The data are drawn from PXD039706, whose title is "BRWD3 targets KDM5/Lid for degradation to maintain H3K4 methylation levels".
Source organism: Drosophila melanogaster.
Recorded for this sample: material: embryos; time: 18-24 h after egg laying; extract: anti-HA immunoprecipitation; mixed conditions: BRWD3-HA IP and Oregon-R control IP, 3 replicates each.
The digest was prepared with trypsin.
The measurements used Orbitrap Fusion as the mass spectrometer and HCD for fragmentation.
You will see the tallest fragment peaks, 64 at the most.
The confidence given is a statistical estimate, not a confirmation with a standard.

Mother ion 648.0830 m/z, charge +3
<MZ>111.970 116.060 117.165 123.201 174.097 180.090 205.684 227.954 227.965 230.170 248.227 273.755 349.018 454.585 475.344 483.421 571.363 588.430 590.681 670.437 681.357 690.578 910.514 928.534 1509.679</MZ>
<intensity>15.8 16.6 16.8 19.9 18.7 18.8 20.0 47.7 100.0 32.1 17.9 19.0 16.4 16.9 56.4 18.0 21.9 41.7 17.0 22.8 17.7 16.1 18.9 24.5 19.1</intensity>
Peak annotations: 475.344 = y2; 588.430 = y3; 571.363 = b3; 670.437 = b4; 928.534 = b7; 910.514 = b7-H2O; 230.170 = whole tag
Possible peptides:
* [+229.1629]-EVLVGNSIISLLVK[+229.1629] | probable
Formula: C84[13C]8H162N18[15N]2O24; Error: -0.4 ppm; Backbone bonds with an ion: 5 of 13; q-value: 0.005